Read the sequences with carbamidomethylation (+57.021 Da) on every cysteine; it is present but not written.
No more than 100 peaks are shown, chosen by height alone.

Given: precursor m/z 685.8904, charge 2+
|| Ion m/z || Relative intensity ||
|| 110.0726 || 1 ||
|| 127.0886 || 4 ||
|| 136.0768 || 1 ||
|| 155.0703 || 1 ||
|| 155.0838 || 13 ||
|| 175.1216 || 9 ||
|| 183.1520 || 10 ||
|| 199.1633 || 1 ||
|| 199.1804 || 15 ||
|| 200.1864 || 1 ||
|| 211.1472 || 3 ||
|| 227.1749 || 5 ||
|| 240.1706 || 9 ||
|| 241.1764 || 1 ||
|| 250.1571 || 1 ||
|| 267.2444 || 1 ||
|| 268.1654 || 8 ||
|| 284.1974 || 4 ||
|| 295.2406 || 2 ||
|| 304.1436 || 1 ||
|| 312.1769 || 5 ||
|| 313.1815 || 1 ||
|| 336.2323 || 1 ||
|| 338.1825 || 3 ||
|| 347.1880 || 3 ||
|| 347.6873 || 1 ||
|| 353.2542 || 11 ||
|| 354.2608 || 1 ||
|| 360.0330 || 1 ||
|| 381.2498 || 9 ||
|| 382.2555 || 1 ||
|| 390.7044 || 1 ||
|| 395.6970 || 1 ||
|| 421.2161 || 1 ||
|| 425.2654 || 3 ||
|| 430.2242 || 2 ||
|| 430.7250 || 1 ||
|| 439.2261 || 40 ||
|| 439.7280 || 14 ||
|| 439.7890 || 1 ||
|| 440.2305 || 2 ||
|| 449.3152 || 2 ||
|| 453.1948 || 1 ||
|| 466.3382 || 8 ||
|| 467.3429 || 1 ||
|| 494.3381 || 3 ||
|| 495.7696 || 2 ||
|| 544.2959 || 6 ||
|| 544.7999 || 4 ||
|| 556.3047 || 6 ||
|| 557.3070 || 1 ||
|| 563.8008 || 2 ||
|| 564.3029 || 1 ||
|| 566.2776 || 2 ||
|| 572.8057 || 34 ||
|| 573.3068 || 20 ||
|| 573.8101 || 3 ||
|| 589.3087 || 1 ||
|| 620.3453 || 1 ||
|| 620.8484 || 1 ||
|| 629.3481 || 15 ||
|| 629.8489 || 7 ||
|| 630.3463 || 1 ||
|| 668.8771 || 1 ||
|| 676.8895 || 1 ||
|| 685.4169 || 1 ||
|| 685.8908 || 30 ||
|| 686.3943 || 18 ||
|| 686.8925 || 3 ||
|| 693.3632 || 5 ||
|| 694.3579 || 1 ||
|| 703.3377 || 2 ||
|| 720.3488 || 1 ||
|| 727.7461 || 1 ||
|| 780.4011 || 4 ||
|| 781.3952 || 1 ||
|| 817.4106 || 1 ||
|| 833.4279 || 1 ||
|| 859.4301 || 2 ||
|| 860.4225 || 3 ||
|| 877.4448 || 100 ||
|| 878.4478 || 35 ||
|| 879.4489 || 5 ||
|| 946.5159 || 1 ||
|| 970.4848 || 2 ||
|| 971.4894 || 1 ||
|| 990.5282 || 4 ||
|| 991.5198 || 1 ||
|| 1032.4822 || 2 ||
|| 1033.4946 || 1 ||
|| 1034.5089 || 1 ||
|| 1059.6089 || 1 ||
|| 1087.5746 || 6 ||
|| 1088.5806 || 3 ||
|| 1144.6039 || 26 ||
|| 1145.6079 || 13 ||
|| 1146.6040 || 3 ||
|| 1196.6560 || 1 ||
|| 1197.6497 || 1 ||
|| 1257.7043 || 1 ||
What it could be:
1. ILGPIPSHMIHR - almost certain
Elemental formula: C62H103N19O14S | Monoisotopic mass: 1369.7653 Da | Error: +0.7 ppm | Share of listed intensity explained: 87% | Bonds covered: 11 of 11 | Measured neutral mass: 1369.766 Da | Residues the ladder does not order: none
Marked peaks: 110.0726 [imm H] | 175.1216 [y1] | 199.1804 [a2] | 227.1749 [b2] | 268.1654 [LGP internal] | 284.1974 [b3] | 312.1769 [y2] | 313.1815 [y2 13C] | 353.2542 [a4] | 354.2608 [a4 13C] | 381.2498 [b4] | 382.2555 [b4 13C] | 390.7044 [y6²⁺] | 425.2654 [y3] | 430.2242 [y7-H2O²⁺] | 430.7250 [y7-H2O²⁺ 13C] | 439.2261 [y7²⁺] | 439.7280 [y7²⁺ 13C] | 440.2305 [y7²⁺ 13C2] | 453.1948 [PSHM internal] | 466.3382 [a5] | 467.3429 [a5 13C] | 494.3381 [b5] | 495.7696 [y8²⁺] | 544.2959 [y9²⁺] | 544.7999 [y9²⁺ 13C] | 556.3047 [y4] | 557.3070 [y4 13C] | 563.8008 [y10-H2O²⁺] | 564.3029 [y10-H2O²⁺ 13C] | 566.2776 [PSHMI internal] | 572.8057 [y10²⁺] | 573.3068 [y10²⁺ 13C] | 573.8101 [y10²⁺ 13C2] | 620.3453 [y11-H2O²⁺] | 620.8484 [y11-H2O²⁺ 13C] | 629.3481 [y11²⁺] | 629.8489 [y11²⁺ 13C] | 630.3463 [y11²⁺ 13C2] | 676.8895 [parent-H2O²⁺] | 685.8908 [parent²⁺] | 686.3943 [parent²⁺ 13C] | 686.8925 [parent²⁺ 13C2] | 693.3632 [y5] | 703.3377 [PSHMIH internal] | 780.4011 [y6] | 859.4301 [y7-H2O] | 860.4225 [y7-NH3] | 877.4448 [y7] | 878.4478 [y7 13C] | 879.4489 [y7 13C2] | 946.5159 [b9] | 990.5282 [y8] | 1059.6089 [b10] | 1087.5746 [y9] | 1088.5806 [y9 13C] | 1144.6039 [y10] | 1145.6079 [y10 13C] | 1146.6040 [y10 13C2] | 1196.6560 [b11] | 1197.6497 [b11 13C] | 1257.7043 [y11]

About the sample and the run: The sample material stems from Homo sapiens. Digestion protease: trypsin. Fragmented using HCD.